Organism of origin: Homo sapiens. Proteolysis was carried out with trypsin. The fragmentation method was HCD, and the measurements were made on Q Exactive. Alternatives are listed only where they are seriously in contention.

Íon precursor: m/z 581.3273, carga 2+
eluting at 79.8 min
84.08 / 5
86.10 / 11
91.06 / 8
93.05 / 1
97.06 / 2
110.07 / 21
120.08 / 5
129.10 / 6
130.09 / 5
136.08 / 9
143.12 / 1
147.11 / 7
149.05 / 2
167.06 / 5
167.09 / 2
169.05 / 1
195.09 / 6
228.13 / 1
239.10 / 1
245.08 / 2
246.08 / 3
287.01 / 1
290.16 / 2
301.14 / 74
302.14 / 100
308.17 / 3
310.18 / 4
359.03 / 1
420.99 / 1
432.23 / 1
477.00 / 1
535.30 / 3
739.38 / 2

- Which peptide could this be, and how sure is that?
  HGLINFGIYK, high, 99%

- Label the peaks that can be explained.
  84.08 -> K-NH3 immonium | 86.10 -> L/I immonium | 110.07 -> H immonium | 120.08 -> F immonium | 129.10 -> y1-H2O | 130.09 -> y1-NH3 | 136.08 -> Y immonium | 147.11 -> y1 | 167.09 -> a2 | 195.09 -> b2 | 290.16 -> b3-H2O | 308.17 -> b3 | 310.18 -> y2 | 432.23 -> int. INFG | 535.30 -> b5 | 739.38 -> b7

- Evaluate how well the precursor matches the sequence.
  We calculate m/z 581.3244, so the error is +5.0 ppm.